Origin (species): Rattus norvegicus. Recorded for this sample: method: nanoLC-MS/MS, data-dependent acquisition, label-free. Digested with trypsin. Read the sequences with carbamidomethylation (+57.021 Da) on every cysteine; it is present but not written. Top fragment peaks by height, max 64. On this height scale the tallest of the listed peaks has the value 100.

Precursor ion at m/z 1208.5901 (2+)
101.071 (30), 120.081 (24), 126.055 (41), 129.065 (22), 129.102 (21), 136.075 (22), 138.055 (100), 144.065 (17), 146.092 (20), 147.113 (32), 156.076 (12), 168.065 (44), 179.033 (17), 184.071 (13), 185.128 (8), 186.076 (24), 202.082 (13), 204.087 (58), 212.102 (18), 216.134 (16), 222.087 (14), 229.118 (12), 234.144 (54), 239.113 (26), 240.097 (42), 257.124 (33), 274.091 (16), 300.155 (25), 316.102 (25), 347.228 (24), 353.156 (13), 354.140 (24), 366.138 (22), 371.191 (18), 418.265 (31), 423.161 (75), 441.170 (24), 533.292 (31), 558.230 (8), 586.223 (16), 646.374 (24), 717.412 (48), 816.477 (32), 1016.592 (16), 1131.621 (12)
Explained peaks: 147.113 = y1 | 234.144 = y2 | 347.228 = y3 | 418.265 = y4 | 533.292 = y5 | 646.374 = y6 | 717.412 = y7 | 816.477 = y8 | 1016.592 = y10 | 1131.621 = y11 | 257.124 = b2 | 129.102 = y1-H2O | 216.134 = y2-H2O | 239.113 = b2-H2O | 240.097 = b2-NH3 | 353.156 = b3-H2O | 354.140 = b3-NH3 | 441.170 = b4-NH3 | 101.071 = a1 | 184.071 = int NS-H2O | 185.128 = int AL | 202.082 = int NS | 229.118 = int LD | 300.155 = int ALD | 371.191 = int ALDA | 120.081 = imm. F | 136.075 = imm. Y
Candidates:
- QQNSYGGFSSTQDTVVALDALSK: 90%
Modifications: none; Explained intensity: 55%; Order taken from the database: N3-Q12, T14-V15